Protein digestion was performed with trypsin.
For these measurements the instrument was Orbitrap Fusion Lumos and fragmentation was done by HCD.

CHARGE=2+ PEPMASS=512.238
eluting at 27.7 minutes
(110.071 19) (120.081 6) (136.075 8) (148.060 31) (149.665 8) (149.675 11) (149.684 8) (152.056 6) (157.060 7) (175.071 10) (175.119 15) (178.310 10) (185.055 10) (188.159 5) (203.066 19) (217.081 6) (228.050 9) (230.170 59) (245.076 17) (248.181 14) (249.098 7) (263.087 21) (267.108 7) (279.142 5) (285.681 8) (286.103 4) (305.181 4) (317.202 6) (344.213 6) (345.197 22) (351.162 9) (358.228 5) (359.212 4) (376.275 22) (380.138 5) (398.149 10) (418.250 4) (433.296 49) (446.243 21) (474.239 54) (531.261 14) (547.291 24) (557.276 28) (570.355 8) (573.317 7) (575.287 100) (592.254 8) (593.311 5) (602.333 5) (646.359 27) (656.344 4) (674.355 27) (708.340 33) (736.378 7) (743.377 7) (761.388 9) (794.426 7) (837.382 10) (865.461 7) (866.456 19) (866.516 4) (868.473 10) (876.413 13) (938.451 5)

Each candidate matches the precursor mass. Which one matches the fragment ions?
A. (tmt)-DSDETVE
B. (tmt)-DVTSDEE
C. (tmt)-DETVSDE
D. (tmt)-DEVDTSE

Which one? C, (tmt)-DETVSDE. Matched b and y ions by option: 4 for A, 3 for B, 8 for C and 5 for D.

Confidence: good, 95%
Peaks accounted for:
148.060 y1
263.087 y2
345.197 b1
474.239 b2
575.287 b3
674.355 b4
761.388 b5
876.413 b6
245.076 y2-H2O
557.276 b3-H2O
656.344 b4-H2O
743.377 b5-H2O
317.202 a1
446.243 a2
547.291 a3
646.359 a4
175.071 int SD-CO
185.055 int SD-H2O
203.066 int SD
230.170 intact tag